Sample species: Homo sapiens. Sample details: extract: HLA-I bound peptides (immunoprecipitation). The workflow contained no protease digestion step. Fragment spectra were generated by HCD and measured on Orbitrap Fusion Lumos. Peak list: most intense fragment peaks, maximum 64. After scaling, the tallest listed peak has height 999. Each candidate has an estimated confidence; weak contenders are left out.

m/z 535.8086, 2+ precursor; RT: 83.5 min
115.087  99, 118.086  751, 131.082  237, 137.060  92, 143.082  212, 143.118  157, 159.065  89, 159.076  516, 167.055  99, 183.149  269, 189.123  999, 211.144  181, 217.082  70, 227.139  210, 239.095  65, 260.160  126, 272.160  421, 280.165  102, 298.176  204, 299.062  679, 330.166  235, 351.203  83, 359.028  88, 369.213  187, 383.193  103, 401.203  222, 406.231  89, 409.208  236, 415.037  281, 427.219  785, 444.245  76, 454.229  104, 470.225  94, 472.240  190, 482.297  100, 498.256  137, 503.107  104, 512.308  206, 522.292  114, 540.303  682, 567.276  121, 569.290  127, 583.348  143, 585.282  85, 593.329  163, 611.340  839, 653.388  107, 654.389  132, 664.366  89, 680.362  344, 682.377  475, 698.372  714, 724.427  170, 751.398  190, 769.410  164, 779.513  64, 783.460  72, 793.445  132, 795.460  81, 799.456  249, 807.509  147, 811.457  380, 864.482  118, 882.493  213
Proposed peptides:
1. SALPISEIAAV (99%)
PTMs: none
Chemical formula: C48H83N11O16
Monoisotopic mass: 1069.6019 Da
Precursor mass error: +0.7 ppm
Bonds covered: 8 of 10
From protein: Trifunctional enzyme subunit alpha, mitochondrial (HADHA, P40939)
Protein positions: 477-487
Taxon: Homo sapiens
Precursor neutral mass: 1069.603 Da
Assigned peaks:
115.087  99 ?, 118.086  751 y1, 131.082  237 a2, 137.060  92 ?, 143.082  212 ?, 143.118  157 ?, 159.065  89 ?, 159.076  516 b2, 167.055  99 ?, 183.149  269 ?, 189.123  999 y2, 211.144  181 ?, 217.082  70 ?, 227.139  210 ?, 239.095  65 ?, 260.160  126 y3, 272.160  421 b3, 280.165  102 PIS-H2O internal, 298.176  204 PIS internal, 299.062  679 ?, 330.166  235 ISE internal, 351.203  83 b4-H2O, 359.028  88 ?, 369.213  187 b4, 383.193  103 ?, 401.203  222 SEIA internal, 406.231  89 ?, 409.208  236 ?, 415.037  281 ?, 427.219  785 PISE internal, 444.245  76 ?, 454.229  104 ?, 470.225  94 ?, 472.240  190 ?, 482.297  100 b5, 498.256  137 ?, 503.107  104 ?, 512.308  206 ?, 522.292  114 ?, 540.303  682 PISEI internal, 567.276  121 ?, 569.290  127 ?, 583.348  143 ?, 585.282  85 ?, 593.329  163 ?, 611.340  839 PISEIA internal, 653.388  107 ?, 654.389  132 ?, 664.366  89 ?, 680.362  344 b7-H2O, 682.377  475 ?, 698.372  714 b7, 724.427  170 ?, 751.398  190 ?, 769.410  164 ?, 779.513  64 ?, 783.460  72 a8, 793.445  132 b8-H2O, 795.460  81 ?, 799.456  249 y8, 807.509  147 ?, 811.457  380 b8, 864.482  118 b9-H2O, 882.493  213 b9